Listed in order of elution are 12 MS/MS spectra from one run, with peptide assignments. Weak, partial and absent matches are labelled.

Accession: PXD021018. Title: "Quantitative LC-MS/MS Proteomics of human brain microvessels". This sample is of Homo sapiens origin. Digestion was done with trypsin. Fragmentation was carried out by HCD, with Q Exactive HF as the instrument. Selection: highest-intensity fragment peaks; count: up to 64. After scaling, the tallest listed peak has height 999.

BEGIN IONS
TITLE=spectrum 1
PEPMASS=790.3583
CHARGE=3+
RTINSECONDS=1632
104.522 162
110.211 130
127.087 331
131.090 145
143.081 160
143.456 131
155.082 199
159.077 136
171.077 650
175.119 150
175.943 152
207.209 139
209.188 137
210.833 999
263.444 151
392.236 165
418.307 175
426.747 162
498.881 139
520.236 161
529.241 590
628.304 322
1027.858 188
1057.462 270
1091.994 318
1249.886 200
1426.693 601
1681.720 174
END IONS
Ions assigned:
- y1, 175.119
- y6, 628.304
- y22++, 1091.994
- b11, 1057.462
- b11++, 529.241
- b11-H2O++, 520.236
- a2, 159.077
Proposed peptide: GEP(+15.99)GP(+15.99)GGRP(+15.99)GFPGTP(+15.99)GMQGPP(+15.99)GER
Estimated confidence: outside chance, 10%
Also possible: GEPGP(+15.99)GGRP(+15.99)GFP(+15.99)GTP(+15.99)GMQGPP(+15.99)GER [outside chance, 5%]; GEP(+15.99)GP(+15.99)GGRPGFP(+15.99)GTP(+15.99)GMQGPP(+15.99)GER [outside chance, 5%]; GEP(+15.99)GPGGRP(+15.99)GFP(+15.99)GTP(+15.99)GMQGPP(+15.99)GER [outside chance, 5%]; something else [favoured, 75%]
The doubt is over which residue is modified.

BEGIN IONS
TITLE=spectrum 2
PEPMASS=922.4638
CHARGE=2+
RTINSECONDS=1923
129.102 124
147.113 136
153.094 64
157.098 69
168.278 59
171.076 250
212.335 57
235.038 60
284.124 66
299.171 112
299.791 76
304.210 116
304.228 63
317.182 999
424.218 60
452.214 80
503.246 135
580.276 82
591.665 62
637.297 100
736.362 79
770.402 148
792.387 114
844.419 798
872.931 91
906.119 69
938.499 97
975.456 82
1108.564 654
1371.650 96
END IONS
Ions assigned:
- y1, 147.113
- y3, 317.182
- y5, 503.246
- y8, 770.402
- y10, 938.499
- y12, 1108.564
- y19++, 844.419
- y20++, 872.931
- b2, 157.098
- b5, 424.218
- b9, 736.362
- y3-H2O, 299.171
- a2, 129.102
- P(+15.99)G internal, 171.076
- P(+15.99)GP(+15.99) internal, 284.124
- PP(+15.99)GP(+15.99)A internal, 452.214
Proposed peptide: VGPP(+15.99)GP(+15.99)AGAP(+15.99)GPAGPLGEP(+15.99)GK
Estimated confidence: outside chance, 30%
Also possible: VGP(+15.99)P(+15.99)GPAGAP(+15.99)GPAGPLGEP(+15.99)GK [outside chance, 5%]; something else [favoured, 65%]
The doubt is over which residue is modified.

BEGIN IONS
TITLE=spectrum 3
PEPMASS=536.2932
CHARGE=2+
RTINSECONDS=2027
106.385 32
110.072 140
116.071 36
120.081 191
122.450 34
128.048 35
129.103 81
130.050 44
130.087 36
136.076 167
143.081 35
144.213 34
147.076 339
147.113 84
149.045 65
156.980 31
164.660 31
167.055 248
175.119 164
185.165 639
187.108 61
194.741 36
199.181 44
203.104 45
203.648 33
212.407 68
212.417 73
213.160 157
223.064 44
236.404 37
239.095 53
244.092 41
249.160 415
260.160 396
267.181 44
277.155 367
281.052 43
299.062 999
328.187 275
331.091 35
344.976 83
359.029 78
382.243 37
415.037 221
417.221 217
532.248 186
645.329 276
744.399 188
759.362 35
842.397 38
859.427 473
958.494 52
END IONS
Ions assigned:
- y1, 175.119
- y3, 417.221
- y4, 532.248
- y5, 645.329
- y6, 744.399
- y7, 859.427
- y8, 958.494
- b2, 213.160
- b3, 328.187
- y7-NH3, 842.397
- a2, 185.165
Proposed peptide: IVDVIDQNR
Estimated confidence: secure, 99%
Also possible: none in contention
Monoisotopic mass: 1070.5720 Da
Precursor mass error: -0.2 ppm
Bonds covered: 7 of 8
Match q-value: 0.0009
Specificity: one end was not made by the enzyme
Order not fixed by the main ion series: Q7-N8

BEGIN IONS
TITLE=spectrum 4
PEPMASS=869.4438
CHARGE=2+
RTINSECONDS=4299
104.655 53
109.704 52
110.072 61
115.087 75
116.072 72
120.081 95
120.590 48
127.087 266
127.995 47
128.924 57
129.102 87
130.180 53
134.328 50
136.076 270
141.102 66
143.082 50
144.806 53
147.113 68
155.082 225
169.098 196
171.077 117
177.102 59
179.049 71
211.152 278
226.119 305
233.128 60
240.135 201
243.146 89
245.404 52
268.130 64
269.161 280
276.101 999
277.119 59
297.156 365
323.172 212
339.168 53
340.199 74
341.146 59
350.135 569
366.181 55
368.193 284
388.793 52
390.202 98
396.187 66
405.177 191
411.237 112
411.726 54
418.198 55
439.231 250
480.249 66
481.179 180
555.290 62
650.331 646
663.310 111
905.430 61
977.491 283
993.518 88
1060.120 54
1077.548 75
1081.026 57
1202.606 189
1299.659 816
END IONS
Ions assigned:
- y1, 147.113
- y8, 977.491
- y10, 1202.606
- y11, 1299.659
- y11++, 650.331
- b2, 143.082
- b3, 240.135
- b5, 368.193
- b6, 439.231
- y1-H2O, 129.102
- y8-H2O++, 480.249
- a2, 115.087
- a5, 340.199
- a6, 411.237
- PAG internal, 226.119
- APAG internal, 297.156
- PPQ internal, 323.172
- PQD internal, 341.146
- LEF internal, 390.202
- PPQPQD internal, 663.310
- imm F, 120.081
Proposed peptide: AAPAGAPPQPQDLEFTK
Estimated confidence: probable, 90%
Also possible: none in contention
Monoisotopic mass: 1736.8733 Da
Precursor mass error: -0.2 ppm
Bonds covered: 7 of 16
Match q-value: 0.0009
Specificity: one end was not made by the enzyme
Order not fixed by the main ion series: A4-G5, P8-Q9, P10-T16

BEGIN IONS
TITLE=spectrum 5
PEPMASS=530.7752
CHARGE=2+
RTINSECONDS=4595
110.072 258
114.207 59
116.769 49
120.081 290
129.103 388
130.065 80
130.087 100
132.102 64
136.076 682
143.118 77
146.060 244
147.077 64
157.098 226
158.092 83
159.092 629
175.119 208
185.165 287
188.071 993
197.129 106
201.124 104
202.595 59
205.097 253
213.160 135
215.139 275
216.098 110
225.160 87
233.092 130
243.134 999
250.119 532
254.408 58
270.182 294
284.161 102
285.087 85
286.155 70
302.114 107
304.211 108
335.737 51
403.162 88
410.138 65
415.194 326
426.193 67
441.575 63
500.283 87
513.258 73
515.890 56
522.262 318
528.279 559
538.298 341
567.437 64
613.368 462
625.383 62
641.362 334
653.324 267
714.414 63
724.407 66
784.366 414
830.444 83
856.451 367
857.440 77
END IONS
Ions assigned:
- y1, 205.097
- b2, 286.155
- b3, 415.194
- b4, 528.279
- b5, 641.362
- b7, 856.451
- y2-NH3, 302.114
- y3-NH3, 403.162
- b6-H2O, 724.407
- a4, 500.283
- a5, 613.368
- p-NH3++, 522.262
- imm W, 159.092
Proposed peptide: REELITNW
Estimated confidence: probable, 95%
Also possible: none in contention
Monoisotopic mass: 1059.5349 Da
Precursor mass error: +0.9 ppm
Bonds covered: 5 of 7
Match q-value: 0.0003
Specificity: one end was not made by the enzyme
Order not fixed by the main ion series: R1-E2, T6-N7

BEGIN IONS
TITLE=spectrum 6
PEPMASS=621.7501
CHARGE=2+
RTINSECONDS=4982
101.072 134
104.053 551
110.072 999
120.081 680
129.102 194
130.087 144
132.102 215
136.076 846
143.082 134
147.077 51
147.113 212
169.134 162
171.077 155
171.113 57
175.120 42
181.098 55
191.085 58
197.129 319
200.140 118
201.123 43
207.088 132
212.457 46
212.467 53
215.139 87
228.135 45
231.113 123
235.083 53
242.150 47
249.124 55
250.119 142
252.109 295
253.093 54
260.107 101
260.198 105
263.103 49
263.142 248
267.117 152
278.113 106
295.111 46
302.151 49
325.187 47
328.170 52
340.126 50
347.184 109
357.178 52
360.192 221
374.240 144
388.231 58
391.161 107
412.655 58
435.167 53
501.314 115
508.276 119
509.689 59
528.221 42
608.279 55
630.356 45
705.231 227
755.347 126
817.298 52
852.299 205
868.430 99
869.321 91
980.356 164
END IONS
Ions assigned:
- y1, 132.102
- y2, 263.142
- b5, 705.231
- b6, 852.299
- b7, 980.356
- HD internal, 253.093
- QM internal, 260.107
- DF internal, 263.103
- DFQ internal, 391.161
- HDFQ internal, 528.221
- imm Q, 101.072
- imm M, 104.053
- imm H, 110.072
- imm F, 120.081
- imm Y, 136.076
Proposed peptide: YC(+57.02)EHDFQML
Estimated confidence: uncertain, 55%
Also possible: something else [uncertain, 45%]

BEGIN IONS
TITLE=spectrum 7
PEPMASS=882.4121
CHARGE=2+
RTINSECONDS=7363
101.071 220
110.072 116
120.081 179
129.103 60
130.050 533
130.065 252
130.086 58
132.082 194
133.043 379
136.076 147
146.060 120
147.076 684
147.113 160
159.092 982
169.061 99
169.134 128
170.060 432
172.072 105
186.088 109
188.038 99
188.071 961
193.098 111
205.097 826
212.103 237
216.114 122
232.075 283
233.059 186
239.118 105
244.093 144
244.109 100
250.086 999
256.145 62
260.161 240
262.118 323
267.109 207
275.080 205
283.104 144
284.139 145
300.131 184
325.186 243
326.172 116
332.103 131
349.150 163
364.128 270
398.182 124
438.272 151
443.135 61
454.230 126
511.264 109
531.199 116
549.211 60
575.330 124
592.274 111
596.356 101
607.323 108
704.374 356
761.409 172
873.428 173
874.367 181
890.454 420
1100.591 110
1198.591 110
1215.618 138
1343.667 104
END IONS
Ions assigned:
- y2, 250.086
- y3, 364.128
- y5, 549.211
- y8, 874.367
- b2, 284.139
- b3, 398.182
- b4, 511.264
- b6, 761.409
- b7, 890.454
- b9, 1100.591
- b10, 1215.618
- b11, 1343.667
- y2-H2O, 232.075
- b5-NH3, 607.323
- b7-NH3, 873.428
- b10-NH3, 1198.591
- a2, 256.145
- QGN internal, 300.131
- PNL internal, 325.186
- PLD internal, 326.172
- GNC(+57.02) internal, 332.103
- PNLI internal, 438.272
- PLDQ internal, 454.230
- PNLIH internal, 575.330
- PNLIHE internal, 704.374
- imm Q, 101.071
- imm H, 110.072
- imm C(cam), 133.043
- imm W, 159.092
Proposed peptide: WPNLIHEPLDQGNC(+57.02)A
Estimated confidence: secure, 99%
Also possible: none in contention
Monoisotopic mass: 1762.8097 Da
Precursor mass error: -0.0 ppm
Bonds covered: 10 of 14
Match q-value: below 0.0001
Specificity: one end was not made by the enzyme
Order not fixed by the main ion series: W1-P2, I5-H6, P8-L9, C14-A15

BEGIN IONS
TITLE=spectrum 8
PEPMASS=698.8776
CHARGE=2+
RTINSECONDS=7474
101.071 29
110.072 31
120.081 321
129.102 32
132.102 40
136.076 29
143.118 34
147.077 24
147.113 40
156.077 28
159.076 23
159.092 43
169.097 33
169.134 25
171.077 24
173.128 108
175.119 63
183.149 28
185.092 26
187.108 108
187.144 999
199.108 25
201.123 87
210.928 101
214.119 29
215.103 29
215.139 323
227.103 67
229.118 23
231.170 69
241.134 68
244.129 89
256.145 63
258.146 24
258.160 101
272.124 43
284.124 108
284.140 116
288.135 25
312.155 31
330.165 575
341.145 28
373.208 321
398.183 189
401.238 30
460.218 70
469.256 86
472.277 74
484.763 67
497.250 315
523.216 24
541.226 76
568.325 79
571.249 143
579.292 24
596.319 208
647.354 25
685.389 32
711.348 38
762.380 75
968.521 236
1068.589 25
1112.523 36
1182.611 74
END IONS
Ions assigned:
- y1, 147.113
- y3, 373.208
- y4, 472.277
- y6, 685.389
- y8, 968.521
- y8++, 484.763
- y10, 1182.611
- b2, 215.139
- b3, 330.165
- y1-H2O, 129.102
- y2-H2O, 258.146
- b3-H2O, 312.155
- a2, 187.144
- DV-CO internal, 187.108
- PE-CO internal, 199.108
- ID-CO internal, 201.123
- NV internal, 214.119
- DV internal, 215.103
- PE internal, 227.103
- ID internal, 229.118
- PW-CO internal, 256.145
- PW internal, 284.140
- PWN internal, 398.183
- VPWN internal, 497.250
- PWNVV internal, 596.319
- imm W, 159.092
Proposed peptide: TIDVPWNVVPEK
Estimated confidence: secure, 99%
Also possible: none in contention
Monoisotopic mass: 1395.7398 Da
Precursor mass error: +0.6 ppm
Bonds covered: 7 of 11
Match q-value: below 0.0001
Specificity: one end was not made by the enzyme
Order not fixed by the main ion series: T1-I2, P5-W6, N7-V8, P10-E11

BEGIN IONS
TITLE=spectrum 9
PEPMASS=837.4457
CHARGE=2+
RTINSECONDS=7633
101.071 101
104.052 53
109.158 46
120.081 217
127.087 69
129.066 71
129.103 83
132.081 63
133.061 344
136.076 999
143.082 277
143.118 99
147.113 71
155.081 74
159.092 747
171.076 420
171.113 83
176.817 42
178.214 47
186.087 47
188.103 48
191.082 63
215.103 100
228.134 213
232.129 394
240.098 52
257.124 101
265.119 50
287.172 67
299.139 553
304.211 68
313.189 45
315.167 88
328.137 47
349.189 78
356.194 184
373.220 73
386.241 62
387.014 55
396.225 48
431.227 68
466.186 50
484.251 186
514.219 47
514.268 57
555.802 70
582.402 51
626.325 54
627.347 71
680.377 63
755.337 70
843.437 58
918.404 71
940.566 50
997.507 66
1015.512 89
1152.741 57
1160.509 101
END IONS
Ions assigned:
- y1, 133.061
- y2, 232.129
- b2, 129.066
- b3, 228.134
- b4, 356.194
- b5, 484.251
- b7, 680.377
- b8, 843.437
- b10, 1015.512
- y2-NH3, 215.103
- b10-H2O, 997.507
- a2, 101.071
- IGSG internal, 315.167
- PVYA internal, 431.227
- imm Y, 136.076
Proposed peptide: AGVQQPVYATIGSGIVN
Estimated confidence: secure, 99%
Also possible: none in contention
Monoisotopic mass: 1672.8784 Da
Precursor mass error: -0.9 ppm
Bonds covered: 9 of 16
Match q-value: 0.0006
Specificity: one end was not made by the enzyme
Order not fixed by the main ion series: A1-G2, P6-V7, A9-T10, I11-I15

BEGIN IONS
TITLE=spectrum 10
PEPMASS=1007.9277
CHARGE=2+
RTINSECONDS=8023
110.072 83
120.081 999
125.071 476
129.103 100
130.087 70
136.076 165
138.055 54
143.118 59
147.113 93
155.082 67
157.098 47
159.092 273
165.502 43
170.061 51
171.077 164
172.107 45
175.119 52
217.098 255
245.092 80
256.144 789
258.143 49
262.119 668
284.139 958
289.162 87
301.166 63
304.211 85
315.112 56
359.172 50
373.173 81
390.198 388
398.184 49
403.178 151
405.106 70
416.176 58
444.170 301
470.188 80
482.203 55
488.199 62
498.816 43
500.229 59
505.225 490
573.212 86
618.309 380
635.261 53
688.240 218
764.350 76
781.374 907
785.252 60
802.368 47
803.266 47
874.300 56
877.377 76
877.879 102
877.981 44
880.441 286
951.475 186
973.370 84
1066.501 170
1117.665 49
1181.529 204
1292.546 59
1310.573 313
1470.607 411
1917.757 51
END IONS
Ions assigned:
- y1, 147.113
- y3, 390.198
- y4, 505.225
- y5, 618.309
- y6, 781.374
- y7, 880.441
- y8, 951.475
- y9, 1066.501
- y10, 1181.529
- y11, 1310.573
- y12, 1470.607
- y14++, 877.377
- b2, 262.119
- b3, 359.172
- y1-H2O, 129.103
- y1-NH3, 130.087
- y2-H2O, 258.143
- y3-NH3, 373.173
- y4-NH3, 488.199
- y6-NH3, 764.350
- b2-NH3, 245.092
- PW-CO internal, 256.144
- PW internal, 284.139
- NPW internal, 398.184
- C(+57.02)ED internal, 405.106
- PWC(+57.02) internal, 444.170
- PWC(+57.02)E internal, 573.212
- PWC(+57.02)ED internal, 688.240
- PWC(+57.02)EDD internal, 803.266
- imm F, 120.081
- imm Y, 136.076
- imm W, 159.092
- y14++ iso1, 877.879
Proposed peptide: FNPWC(+57.02)EDDAVYLDNEK
Estimated confidence: secure, 99%
Also possible: none in contention
Monoisotopic mass: 2013.8415 Da
Precursor mass error: -0.3 ppm
Bonds covered: 13 of 15
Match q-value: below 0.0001
Specificity: one end was not made by the enzyme
Order not fixed by the main ion series: F1-N2, N14-E15

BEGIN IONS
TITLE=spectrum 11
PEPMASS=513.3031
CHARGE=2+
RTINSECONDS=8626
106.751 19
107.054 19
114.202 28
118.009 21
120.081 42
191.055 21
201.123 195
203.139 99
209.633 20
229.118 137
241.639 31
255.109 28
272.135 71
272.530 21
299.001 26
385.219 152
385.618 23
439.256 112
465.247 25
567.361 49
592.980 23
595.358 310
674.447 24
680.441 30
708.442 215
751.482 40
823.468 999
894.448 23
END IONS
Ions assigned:
- y2, 203.139
- b2, 272.135
- b3, 385.219
- b4++, 241.639
- b5, 595.358
- b6, 708.442
- b7, 823.468
- b2-NH3, 255.109
- b4-NH3, 465.247
- a5, 567.361
- a6, 680.441
- LD-CO internal, 201.123
- LD internal, 229.118
- PLLD internal, 439.256
Proposed peptide: DRLPLLDIA
Estimated confidence: secure, 99%
Also possible: none in contention
Monoisotopic mass: 1024.5917 Da
Precursor mass error: -0.0 ppm
Bonds covered: 6 of 8
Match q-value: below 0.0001
Specificity: one end was not made by the enzyme
Order not fixed by the main ion series: D1-R2, I8-A9

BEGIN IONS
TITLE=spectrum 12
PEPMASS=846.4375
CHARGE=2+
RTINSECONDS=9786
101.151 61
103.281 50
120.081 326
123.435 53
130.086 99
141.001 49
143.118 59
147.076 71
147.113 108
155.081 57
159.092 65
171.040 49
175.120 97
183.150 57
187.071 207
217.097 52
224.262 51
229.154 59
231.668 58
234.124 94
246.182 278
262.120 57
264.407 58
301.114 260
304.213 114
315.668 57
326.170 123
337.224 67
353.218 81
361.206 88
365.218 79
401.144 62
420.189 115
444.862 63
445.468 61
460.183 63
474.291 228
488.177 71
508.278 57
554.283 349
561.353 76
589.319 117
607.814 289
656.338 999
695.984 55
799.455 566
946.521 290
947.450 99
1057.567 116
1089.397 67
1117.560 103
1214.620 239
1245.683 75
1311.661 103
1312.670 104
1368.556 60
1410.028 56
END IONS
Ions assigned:
- y1, 147.113
- y2, 246.182
- y3, 361.206
- y4, 474.291
- y5, 589.319
- y7, 799.455
- y8, 946.521
- b2, 187.071
- b3, 301.114
- y1-NH3, 130.086
- y2-NH3, 229.154
- y9-NH3, 1057.567
- b5-NH3, 488.177
- PLD internal, 326.170
- PLDLD internal, 554.283
- imm F, 120.081
Proposed peptide: ADNFGIQFPLDLDVK
Estimated confidence: secure, 99%
Also possible: none in contention
Monoisotopic mass: 1690.8566 Da
Precursor mass error: +2.3 ppm
Bonds covered: 9 of 14
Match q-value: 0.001
Specificity: one end was not made by the enzyme
Order not fixed by the main ion series: A1-D2, F4-Q7, P9-L10